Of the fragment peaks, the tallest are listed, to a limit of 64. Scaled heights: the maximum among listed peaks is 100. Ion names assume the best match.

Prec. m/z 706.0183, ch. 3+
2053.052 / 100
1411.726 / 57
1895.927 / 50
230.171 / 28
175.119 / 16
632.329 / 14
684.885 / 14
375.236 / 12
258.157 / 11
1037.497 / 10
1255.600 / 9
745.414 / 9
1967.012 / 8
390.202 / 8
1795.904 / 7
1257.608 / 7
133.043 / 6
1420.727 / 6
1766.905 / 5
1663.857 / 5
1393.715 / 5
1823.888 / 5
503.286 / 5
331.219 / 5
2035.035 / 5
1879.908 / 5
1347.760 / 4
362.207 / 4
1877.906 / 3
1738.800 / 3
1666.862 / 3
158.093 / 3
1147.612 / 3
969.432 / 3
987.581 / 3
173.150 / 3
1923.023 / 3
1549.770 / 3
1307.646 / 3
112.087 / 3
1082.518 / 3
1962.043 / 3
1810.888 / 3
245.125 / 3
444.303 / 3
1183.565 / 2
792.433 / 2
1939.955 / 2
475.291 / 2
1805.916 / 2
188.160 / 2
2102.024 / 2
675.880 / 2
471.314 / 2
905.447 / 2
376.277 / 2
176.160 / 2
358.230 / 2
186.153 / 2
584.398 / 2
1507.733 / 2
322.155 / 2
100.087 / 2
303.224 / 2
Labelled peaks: 230.171 (whole tag), 175.119 (y1), 632.329 (b3), 258.157 (y2-CH4SO), 745.414 (b4), 390.202 (b1), 133.043 (imm(C(cam))), 1420.727 (y10-CH4SO), 503.286 (b2), 362.207 (a1), 158.093 (y1-NH3), 1147.612 (y8-CH4SO), 987.581 (y7-CH4SO), 1549.770 (y11-CH4SO), 1307.646 (y9-CH4SO), 112.087 (imm(R-NH3)), 475.291 (a2), 905.447 (b5), 322.155 (y2)
Peptide matches:
1) [TMT6plex]-C[Carbamidomethyl]IELC[Carbamidomethyl]C[Carbamidomethyl]GSVK[TMT6plex]EM[Oxidation]R: 0.90
Calculated monoisotopic mass: 2115.0351 Da; Intensity explained: 26%; Backbone bonds with an ion: 7 of 12; Protein: Sodium/potassium-transporting ATPase subunit alpha-1 (ATP1A1, P05023); Residues: 459-471; Observed mass: 2115.033 Da; Stretches of unproven order: C6-E11

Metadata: Organism(s): Homo sapiens. The sample: strain: iPSC line with NKX2-1 GFP and SFTPC tdTomato reporters; material: iPSC-derived alveolar epithelial type 2 cells; genotype: doxycycline-inducible KRAS G12D in AAVS1; extract: whole proteome; tmt mix: doxycycline vs vehicle. The protein sample was treated with trypsin for digestion. Acquisition instrument: Q Exactive HF-X. These are deconvoluted peaks, so an ion of higher charge, the precursor included, can appear at its 1+ m/z.